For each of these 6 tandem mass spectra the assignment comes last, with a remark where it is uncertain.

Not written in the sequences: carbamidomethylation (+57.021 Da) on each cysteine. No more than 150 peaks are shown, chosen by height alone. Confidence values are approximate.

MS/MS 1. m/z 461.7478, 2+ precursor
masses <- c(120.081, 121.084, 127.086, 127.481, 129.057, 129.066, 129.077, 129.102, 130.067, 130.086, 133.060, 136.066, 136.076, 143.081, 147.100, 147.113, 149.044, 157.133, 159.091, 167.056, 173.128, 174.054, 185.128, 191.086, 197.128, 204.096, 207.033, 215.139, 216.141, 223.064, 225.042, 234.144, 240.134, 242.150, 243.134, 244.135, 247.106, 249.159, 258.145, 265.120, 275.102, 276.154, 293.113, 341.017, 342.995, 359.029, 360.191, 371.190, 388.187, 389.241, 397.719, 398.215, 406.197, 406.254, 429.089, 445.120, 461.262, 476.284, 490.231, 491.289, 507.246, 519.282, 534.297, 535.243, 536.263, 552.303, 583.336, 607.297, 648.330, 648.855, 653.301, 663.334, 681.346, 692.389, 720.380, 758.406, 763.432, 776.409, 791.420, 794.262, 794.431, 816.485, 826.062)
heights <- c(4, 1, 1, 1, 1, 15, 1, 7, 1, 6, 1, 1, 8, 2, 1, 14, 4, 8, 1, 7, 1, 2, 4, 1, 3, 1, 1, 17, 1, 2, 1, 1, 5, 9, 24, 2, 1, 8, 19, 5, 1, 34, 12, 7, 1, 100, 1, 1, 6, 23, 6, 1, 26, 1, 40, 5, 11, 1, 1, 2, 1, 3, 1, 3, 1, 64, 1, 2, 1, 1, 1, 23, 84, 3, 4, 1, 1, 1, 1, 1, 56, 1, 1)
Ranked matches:
#1 GALEYLEK [0.95]
Backbone bonds with an ion: 6 of 7 | Protein: Insulin-degrading enzyme (LOC113505516, A0A7E5WU41) | Organism: Trichoplusia ni
Interpreted peaks: 681.346 -> y5, 552.303 -> y4, 794.431 -> y6, 276.154 -> y2, 406.197 -> internal LEY, 243.134 -> internal LE, 389.241 -> y3, 663.334 -> y5-H2O, 258.145 -> y2-H2O, 215.139 -> internal LE-CO, 129.066 -> b2, 147.113 -> y1, 293.113 -> internal EY, 242.150 -> b3, 157.133 -> internal AL-CO, 136.076 -> imm Y, 129.102 -> y1-H2O, 388.187 -> internal LEY-H2O, 130.086 -> y1-NH3, 397.719 -> y6 2+, 265.120 -> internal EY-CO, 185.128 -> internal AL, 535.243 -> internal EYLE, 519.282 -> internal LEYL, 244.135 -> internal LE isotope, 275.102 -> internal EY-H2O, 371.190 -> b4, 216.141 -> internal LE-CO isotope, 534.297 -> y4-H2O

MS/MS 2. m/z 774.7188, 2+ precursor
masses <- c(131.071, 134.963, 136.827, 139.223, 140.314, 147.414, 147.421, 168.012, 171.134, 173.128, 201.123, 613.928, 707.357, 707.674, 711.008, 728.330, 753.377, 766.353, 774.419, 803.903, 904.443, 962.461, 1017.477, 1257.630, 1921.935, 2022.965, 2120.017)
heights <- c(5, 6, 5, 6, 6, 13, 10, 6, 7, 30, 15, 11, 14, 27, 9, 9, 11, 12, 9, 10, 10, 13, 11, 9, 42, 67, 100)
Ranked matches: no reliable match

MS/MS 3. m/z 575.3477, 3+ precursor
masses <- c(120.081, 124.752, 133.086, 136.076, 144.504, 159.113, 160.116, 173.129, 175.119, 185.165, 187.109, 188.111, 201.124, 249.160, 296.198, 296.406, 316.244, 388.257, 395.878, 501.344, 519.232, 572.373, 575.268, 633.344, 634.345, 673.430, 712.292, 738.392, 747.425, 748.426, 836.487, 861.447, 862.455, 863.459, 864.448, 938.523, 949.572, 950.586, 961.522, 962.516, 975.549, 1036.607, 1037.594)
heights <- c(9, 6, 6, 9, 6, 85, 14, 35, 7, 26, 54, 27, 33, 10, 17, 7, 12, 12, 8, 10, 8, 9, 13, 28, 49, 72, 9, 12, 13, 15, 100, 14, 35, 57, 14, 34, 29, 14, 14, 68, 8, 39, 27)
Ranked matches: unassigned

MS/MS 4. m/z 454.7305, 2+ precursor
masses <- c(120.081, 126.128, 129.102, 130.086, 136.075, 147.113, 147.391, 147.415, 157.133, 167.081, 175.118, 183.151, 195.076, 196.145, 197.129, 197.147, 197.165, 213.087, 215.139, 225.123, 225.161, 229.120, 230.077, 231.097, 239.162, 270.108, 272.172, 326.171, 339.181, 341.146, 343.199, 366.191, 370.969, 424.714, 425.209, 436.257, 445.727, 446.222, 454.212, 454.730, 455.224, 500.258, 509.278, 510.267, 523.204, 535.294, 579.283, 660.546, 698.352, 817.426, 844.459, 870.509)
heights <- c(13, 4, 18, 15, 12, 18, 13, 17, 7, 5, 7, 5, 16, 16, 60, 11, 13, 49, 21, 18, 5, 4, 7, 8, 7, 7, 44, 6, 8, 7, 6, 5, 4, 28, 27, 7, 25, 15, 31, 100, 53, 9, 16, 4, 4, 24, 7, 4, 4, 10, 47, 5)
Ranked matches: unassigned

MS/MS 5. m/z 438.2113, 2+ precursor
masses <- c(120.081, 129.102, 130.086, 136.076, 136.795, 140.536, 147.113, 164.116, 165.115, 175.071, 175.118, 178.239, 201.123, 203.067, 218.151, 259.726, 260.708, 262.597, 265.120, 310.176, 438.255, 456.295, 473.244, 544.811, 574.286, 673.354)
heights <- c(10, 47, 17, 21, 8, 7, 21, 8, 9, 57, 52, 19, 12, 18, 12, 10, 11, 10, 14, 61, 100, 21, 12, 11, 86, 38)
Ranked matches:
#1 DSVTYYK [0.90]
Backbone bonds with an ion: 5 of 6 | Protein: Nischarin-like (LOC113499447, A0A7E5W668) | Organism: Trichoplusia ni
Interpreted peaks: 574.286 -> y4, 310.176 -> y2, 175.071 -> a2, 129.102 -> y1-H2O, 673.354 -> y5, 136.076 -> imm Y, 147.113 -> y1, 203.067 -> b2, 130.086 -> y1-NH3, 265.120 -> internal TY, 201.123 -> internal VT, 473.244 -> y3

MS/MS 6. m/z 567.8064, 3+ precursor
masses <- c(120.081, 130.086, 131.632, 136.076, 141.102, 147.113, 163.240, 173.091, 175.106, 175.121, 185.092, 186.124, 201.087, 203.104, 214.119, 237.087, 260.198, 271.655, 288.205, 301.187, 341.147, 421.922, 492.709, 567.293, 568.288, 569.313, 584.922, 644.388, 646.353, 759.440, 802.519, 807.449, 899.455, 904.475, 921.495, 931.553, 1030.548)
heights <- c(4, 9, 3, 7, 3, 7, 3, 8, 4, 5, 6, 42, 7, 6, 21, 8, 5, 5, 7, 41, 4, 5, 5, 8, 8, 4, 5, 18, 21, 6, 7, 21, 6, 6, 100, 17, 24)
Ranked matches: none found

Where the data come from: Species listed for the study: Spodoptera frugiperda and Trichoplusia ni. Proteolysis: trypsin. Peaks come from MaxQuant's processed lists, in which most multiply charged fragments are given as 1+.